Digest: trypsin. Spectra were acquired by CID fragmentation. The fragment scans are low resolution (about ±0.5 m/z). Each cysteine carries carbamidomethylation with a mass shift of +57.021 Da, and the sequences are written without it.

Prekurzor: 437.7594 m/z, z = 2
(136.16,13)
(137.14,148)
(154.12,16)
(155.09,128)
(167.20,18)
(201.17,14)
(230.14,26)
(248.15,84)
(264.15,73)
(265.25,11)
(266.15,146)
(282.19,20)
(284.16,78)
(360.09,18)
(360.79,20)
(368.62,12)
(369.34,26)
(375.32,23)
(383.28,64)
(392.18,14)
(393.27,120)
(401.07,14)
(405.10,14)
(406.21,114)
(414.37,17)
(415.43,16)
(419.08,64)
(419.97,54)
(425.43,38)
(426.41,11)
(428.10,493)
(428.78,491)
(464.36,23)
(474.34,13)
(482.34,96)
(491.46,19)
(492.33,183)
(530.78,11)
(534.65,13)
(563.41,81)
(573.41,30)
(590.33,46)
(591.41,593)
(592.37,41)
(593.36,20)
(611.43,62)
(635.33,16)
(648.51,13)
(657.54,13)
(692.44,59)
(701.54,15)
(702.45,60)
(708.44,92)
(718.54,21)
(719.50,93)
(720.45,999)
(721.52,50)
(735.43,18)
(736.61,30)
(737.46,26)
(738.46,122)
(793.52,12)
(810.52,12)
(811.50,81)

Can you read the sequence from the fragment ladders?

A neutral mass of 873.504 Da follows from the precursor at m/z 437.7594 with charge 2+.

y series, C-terminal end first, starting from the mass of water plus a proton (19.018):
y ion 155.09: +136.07 = unidentified residues
y ion 284.16: +129.07 = E
y ion 383.28: +99.12 = V
y ion 482.34: +99.06 = V
y ion 611.43: +129.09 = E
y ion 708.44: +97.01 = P
From the last y ion up to MH+: 166.07 = unidentified residues

b-ion ladder, read starting at the N-terminus, from a single proton (1.007):
b ion 264.15: +263.14 = unidentified residues
b ion 393.27: +129.12 = E
b ion 492.33: +99.06 = V
b ion 591.41: +99.08 = V
b ion 720.45: +129.04 = E
Step from the final b ion to the whole peptide (MH+ - H2O): 136.05 = unidentified residues

From these steps alone: [gap 166.07]PEVVE[gap 136.07].

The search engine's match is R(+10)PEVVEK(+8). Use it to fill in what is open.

R(+10) accounts for the 166.07 gap (calc. 166.109).
K(+8) accounts for the 136.07 gap (calc. 136.109).
The whole peptide comes to 873.504 Da, against 873.504 measured.

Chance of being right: 0.99
Annotation:
* 137.14 = y1-H2O
* 155.09 = y1
* 264.15 = b2
* 266.15 = y2-H2O
* 284.16 = y2
* 375.32 = b3-H2O
* 383.28 = y3
* 393.27 = b3
* 428.78 = p-H2O^2
* 482.34 = y4
* 492.33 = b4
* 563.41 = a5
* 573.41 = b5-H2O
* 591.41 = b5
* 592.37 = b5+i
* 611.43 = y5
* 692.44 = a6
* 702.45 = b6-H2O
* 708.44 = y6
* 720.45 = b6
* 721.52 = b6+i